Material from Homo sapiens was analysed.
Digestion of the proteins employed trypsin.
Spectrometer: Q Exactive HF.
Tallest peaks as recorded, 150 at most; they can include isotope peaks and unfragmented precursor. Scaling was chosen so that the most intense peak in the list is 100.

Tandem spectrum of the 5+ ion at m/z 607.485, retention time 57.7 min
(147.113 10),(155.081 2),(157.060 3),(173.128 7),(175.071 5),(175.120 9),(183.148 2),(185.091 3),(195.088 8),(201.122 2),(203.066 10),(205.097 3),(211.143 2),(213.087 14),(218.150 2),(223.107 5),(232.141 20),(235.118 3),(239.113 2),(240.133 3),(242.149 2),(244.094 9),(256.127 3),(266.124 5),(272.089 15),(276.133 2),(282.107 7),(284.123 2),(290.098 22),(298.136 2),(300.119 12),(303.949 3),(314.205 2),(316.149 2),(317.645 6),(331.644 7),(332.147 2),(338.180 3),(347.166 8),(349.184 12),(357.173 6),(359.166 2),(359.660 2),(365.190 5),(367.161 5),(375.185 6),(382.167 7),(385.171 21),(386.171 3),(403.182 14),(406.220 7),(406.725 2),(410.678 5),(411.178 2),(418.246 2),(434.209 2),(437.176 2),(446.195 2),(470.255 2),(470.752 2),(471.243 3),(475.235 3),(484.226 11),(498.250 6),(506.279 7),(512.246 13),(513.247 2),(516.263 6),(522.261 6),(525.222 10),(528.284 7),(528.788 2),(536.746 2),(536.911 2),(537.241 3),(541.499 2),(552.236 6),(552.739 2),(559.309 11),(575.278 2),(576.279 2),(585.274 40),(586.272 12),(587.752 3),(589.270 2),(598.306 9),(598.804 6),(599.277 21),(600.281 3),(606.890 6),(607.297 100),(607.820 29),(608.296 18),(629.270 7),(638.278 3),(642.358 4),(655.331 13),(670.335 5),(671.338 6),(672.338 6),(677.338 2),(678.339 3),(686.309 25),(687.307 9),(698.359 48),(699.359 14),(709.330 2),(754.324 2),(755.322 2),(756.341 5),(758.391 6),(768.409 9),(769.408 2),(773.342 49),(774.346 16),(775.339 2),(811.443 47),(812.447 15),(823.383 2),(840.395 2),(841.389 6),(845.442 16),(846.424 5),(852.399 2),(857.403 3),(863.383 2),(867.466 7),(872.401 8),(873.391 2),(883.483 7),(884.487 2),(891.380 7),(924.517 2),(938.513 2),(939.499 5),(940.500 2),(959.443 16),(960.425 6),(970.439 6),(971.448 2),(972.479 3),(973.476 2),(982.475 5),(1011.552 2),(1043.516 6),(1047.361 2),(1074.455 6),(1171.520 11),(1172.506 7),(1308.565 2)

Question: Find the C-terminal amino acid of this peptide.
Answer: R = arginine.

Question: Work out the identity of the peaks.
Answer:
y1	175.120
b2	195.088
b3	266.124
PDS-H2O internal	282.107
APD internal	284.123
PDS internal	300.119
b6++	331.644
b6++ M+1	332.147
HTV internal	338.180
y3	349.184
b4	365.190
b7++	382.167
PDAT internal	385.171
PDAT internal M+1	386.171
b8++	410.678
b8++ M+1	411.178
HPDS internal	437.176
b9++	446.195
PDATL internal	498.250
y4	512.246
y4 M+1	513.247
b5	525.222
b11++	552.236
b11++ M+1	552.739
b12++	587.752
y5	599.277
y5 M+1	600.281
b13-H2O++	629.270
b13++	638.278
y6	686.309
y6 M+1	687.307
y7-H2O	755.322
y7	773.342
y7 M+1	774.346
y15++	823.383
b25+++	841.389
y8	872.401
b9-H2O	873.391
b9	891.380
y9	959.443
b10-H2O	970.439
b10-H2O M+1	971.448
y10	1074.455
y11	1171.520
y12	1308.565

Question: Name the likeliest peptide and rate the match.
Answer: HGAVC[Carbamidomethyl]HTGAPDATLHTVHPDSVSSSYSSR (confidence 99%)

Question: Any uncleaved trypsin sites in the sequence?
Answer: No missed cleavages.

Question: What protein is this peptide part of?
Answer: Protein transport protein Sec16A (SEC16A, O15027), residues 500 to 528.